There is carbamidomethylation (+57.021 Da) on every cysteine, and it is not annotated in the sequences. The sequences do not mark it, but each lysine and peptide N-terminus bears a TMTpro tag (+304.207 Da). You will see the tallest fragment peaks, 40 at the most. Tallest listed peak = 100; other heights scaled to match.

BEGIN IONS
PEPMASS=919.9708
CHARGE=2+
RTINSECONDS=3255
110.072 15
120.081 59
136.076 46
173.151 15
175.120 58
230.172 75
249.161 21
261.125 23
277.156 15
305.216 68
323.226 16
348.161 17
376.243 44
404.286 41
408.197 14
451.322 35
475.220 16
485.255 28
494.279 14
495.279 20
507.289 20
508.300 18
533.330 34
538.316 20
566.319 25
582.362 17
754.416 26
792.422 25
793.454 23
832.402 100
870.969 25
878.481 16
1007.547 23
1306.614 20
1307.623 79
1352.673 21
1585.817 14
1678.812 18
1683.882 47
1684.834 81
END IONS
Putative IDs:
1) VEPYVDFAEFYR (0.99)
PTMs: only the fixed ones
Elemental formula: C82[13C]7H124N16[15N]2O24
Error: +3.2 ppm
Intensity explained: 42%
Cleavages seen: 6 of 11
Precursor neutral mass: 1837.927 Da
Peak identities:
m/z 175.120: y(1)
m/z 485.255: y(3)
m/z 832.402: y(6)
m/z 1306.614: y(10)
m/z 404.286: b(1)
m/z 533.330: b(2)
m/z 793.454: b(4)
m/z 1007.547: b(6)
m/z 408.197: y(6)-NH3 2+
m/z 348.161: int(FAE)
m/z 475.220: int(PYVD)
m/z 120.081: immonium F
m/z 136.076: immonium Y
m/z 305.216: intact tag

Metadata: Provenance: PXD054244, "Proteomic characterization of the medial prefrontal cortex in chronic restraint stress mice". This sample is of Mus musculus origin. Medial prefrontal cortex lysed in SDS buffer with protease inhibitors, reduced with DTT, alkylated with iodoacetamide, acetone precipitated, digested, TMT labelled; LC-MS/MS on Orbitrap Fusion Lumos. Sample details: material: medial prefrontal cortex. Digestion enzyme: trypsin. MS used: Orbitrap Fusion Lumos.